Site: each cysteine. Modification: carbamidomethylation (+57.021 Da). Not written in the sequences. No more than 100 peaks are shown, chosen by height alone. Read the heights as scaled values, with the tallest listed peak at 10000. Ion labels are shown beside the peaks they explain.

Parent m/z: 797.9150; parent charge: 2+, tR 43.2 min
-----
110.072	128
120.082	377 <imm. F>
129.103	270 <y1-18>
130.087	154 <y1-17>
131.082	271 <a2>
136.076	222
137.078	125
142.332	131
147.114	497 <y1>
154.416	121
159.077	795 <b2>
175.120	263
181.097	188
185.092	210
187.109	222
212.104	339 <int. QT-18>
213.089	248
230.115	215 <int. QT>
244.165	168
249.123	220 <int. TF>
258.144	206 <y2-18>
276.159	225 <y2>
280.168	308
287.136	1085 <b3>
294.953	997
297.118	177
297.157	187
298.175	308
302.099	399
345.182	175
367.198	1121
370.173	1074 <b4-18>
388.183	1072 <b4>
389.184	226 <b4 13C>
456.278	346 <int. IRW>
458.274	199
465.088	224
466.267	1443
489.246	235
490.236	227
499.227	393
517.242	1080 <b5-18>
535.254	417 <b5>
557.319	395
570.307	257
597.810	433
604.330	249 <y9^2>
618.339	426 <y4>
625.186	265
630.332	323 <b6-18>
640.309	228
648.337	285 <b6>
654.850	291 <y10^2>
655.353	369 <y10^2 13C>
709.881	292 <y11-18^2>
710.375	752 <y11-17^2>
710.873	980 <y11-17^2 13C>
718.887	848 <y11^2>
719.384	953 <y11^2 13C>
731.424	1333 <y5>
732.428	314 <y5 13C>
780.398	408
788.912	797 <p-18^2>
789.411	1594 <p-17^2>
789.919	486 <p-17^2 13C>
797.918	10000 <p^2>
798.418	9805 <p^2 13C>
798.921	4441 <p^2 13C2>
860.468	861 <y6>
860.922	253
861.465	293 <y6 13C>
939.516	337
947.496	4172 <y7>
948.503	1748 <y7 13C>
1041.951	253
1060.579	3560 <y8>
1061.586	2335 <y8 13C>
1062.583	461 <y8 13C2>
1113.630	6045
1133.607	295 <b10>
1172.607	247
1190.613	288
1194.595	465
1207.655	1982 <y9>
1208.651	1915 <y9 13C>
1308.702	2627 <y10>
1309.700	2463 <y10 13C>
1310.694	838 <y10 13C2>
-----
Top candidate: SAQTFLSEIRWEK [near certain]
Modified residues: none
Elemental formula: C72H111N19O22
Precursor error: +0.2 ppm
Matched intensity: 79%
Stretches of unproven order: S1-A2

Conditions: Taxon: Homo sapiens. For digestion, trypsin was used. Spectra were acquired by HCD fragmentation.